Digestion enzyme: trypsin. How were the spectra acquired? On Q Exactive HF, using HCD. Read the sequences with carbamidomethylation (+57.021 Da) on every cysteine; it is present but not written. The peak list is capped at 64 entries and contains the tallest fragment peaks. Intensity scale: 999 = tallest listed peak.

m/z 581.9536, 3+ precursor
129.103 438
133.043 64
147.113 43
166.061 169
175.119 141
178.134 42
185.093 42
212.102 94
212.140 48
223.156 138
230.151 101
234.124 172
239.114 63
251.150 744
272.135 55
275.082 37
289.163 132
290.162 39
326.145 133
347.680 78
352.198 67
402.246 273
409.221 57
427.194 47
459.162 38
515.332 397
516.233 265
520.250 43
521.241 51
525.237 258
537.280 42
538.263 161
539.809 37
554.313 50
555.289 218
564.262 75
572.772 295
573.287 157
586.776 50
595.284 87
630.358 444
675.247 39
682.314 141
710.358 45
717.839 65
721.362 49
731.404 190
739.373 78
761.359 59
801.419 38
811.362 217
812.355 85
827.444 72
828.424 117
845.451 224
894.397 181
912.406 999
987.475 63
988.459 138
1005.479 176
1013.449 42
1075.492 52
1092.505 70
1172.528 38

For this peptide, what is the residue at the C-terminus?
Arginine [R].

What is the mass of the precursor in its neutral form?
1742.839 Da, where the mass equals 3 times (m/z − 1.00728).

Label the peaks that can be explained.
133.043 [immonium C(cam)]; 175.119 [y_1+]; 212.140 [b_2-H2O+]; 230.151 [b_2+]; 272.135 [y_2-NH3+]; 289.163 [y_2+]; 326.145 [internal PNN]; 402.246 [y_3+]; 427.194 [internal TPNN]; 515.332 [y_4+]; 537.280 [b_5-H2O+]; 538.263 [b_5-NH3+]; 555.289 [b_5+]; 586.776 [y_10-NH3++]; 595.284 [y_10++]; 630.358 [y_5+]; 721.362 [b_7-H2O+]; 731.404 [y_6+]; 739.373 [b_7+]; 827.444 [y_7-H2O+]; 828.424 [y_7-NH3+]; 845.451 [y_7+]; 987.475 [y_8-H2O+]; 988.459 [y_8-NH3+]; 1005.479 [y_8+]; 1013.449 [b_9+]; 1075.492 [y_9-NH3+]; 1092.505 [y_9+]; 1172.528 [y_10-NH3+]

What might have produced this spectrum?
KTPNNPSCNTDLINR
Chance of being right: 99%
Probable second peptide in the scan: LHTESGEFSR [z=2] - 251.150 [b_2+]; 352.198 [b_3+]; 409.221 [y_3+]; 682.314 [y_6+]; 811.362 [y_7+]; 912.406 [y_8+]